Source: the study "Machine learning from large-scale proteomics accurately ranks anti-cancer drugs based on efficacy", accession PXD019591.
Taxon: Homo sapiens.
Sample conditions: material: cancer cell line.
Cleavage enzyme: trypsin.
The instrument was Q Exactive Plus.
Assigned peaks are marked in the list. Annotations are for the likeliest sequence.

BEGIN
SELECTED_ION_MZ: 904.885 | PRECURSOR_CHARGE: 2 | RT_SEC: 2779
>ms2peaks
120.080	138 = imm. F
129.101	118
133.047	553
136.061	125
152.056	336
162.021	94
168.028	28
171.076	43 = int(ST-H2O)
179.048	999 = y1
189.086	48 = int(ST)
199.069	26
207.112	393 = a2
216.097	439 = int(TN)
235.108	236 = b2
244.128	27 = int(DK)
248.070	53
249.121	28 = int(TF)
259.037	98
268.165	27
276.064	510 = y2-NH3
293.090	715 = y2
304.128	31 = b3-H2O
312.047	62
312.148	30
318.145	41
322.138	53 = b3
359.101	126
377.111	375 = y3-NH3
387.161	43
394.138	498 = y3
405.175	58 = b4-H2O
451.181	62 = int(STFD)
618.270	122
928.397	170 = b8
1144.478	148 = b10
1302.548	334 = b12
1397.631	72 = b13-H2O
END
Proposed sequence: SFSTFDKDTDSAITNC(+57.02)
Match confidence: firm
Modified residues: carbamidomethylation on C16 | Formula: C75H113N19O31S | Protein: Tenascin (TNC, P24821) | Precursor neutral mass: 1807.755 Da | Peptide ends: one end was not made by the enzyme